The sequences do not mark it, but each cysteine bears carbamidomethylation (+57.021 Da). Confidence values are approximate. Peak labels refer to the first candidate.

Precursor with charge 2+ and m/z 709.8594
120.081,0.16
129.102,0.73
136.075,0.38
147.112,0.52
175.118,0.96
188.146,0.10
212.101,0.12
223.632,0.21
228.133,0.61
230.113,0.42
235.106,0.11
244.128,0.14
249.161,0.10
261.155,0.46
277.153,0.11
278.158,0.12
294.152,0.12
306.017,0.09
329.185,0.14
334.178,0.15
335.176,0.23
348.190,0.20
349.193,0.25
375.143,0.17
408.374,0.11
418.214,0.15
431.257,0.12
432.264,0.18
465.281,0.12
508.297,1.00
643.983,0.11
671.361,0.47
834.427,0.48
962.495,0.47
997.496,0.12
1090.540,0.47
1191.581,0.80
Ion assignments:
m/z 175.118: y1
m/z 508.297: y4
m/z 671.361: y5
m/z 834.427: y6
m/z 1090.540: y8
m/z 1191.581: y9
m/z 228.133: b2
m/z 329.185: b3
m/z 212.101: int. QT-H2O
m/z 230.113: int. QT
m/z 136.075: imm Y
Interpretation: VQTQQYYPHVR
ID confidence: 99%
Chemical formula: C64H95N19O18; Monoisotopic mass: 1417.7102 Da; Precursor error: -4.2 ppm; Bonds covered: 6 of 10; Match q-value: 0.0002; Source protein: Protein transport protein Sec31A (Sec31a, S4R2A9); Protein positions: 526-536; Neutral mass: 1417.704 Da

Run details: The sample comes from Mus musculus. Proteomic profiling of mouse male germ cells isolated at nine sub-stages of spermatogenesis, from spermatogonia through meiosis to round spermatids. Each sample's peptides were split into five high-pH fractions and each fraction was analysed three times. Sample conditions: material: male germ cells; fraction: fraction 4. For digestion, trypsin was used. Fragmentation by HCD; spectra measured on Q Exactive HF.